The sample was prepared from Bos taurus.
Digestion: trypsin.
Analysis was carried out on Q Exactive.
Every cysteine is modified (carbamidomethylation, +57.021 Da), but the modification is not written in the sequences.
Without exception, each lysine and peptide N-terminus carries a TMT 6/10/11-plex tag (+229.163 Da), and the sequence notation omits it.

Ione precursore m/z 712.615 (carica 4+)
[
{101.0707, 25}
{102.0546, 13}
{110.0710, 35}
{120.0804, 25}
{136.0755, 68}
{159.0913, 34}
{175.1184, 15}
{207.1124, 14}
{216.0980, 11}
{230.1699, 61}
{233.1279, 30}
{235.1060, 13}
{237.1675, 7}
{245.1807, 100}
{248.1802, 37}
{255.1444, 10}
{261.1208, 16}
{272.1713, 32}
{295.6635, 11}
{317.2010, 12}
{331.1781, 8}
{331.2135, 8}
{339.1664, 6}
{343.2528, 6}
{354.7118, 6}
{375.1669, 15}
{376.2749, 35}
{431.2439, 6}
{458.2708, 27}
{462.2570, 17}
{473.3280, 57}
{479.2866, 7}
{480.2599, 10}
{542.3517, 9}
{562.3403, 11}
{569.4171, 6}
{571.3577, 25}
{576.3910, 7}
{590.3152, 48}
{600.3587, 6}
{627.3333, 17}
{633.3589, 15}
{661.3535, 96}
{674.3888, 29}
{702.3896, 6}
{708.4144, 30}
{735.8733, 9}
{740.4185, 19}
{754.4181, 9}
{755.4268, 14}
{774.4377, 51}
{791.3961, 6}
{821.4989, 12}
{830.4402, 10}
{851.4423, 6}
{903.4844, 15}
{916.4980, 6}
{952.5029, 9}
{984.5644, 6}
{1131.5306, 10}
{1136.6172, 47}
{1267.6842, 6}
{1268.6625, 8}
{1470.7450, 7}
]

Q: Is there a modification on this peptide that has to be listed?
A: None to report.

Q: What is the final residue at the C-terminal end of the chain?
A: Arginine, symbol R.

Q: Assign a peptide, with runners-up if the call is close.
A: TMQALPYNTQGNSNNYLHLSVPR (99%)

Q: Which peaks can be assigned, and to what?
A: {"immonium Q": 101.0707, "immonium H": 110.0710, "immonium Y": 136.0755, "y1+": 175.1184, "tag ion": 230.1699, "y2-NH3+": 255.1444, "y2+": 272.1713, "b1+": 331.2135, "y6++": 354.7118, "internal PYN": 375.1669, "y4+": 458.2708, "b2+": 462.2570, "y5+": 571.3577, "b3+": 590.3152, "a4+": 633.3589, "b4+": 661.3535, "y6+": 708.4144, "y13++": 735.8733, "b5+": 774.4377, "y14-NH3++": 791.3961, "y7+": 821.4989, "y8+": 984.5644, "y13+": 1470.7450}

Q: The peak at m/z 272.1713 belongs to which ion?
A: The ion y2+ gives the peak at m/z 272.1713; it corresponds to the last 2 residues (PR), charge 1+.

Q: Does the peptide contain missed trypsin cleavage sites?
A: The peptide contains none.

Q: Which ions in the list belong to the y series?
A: y1, y2, y4, y5, y6, y7, y8 and y13.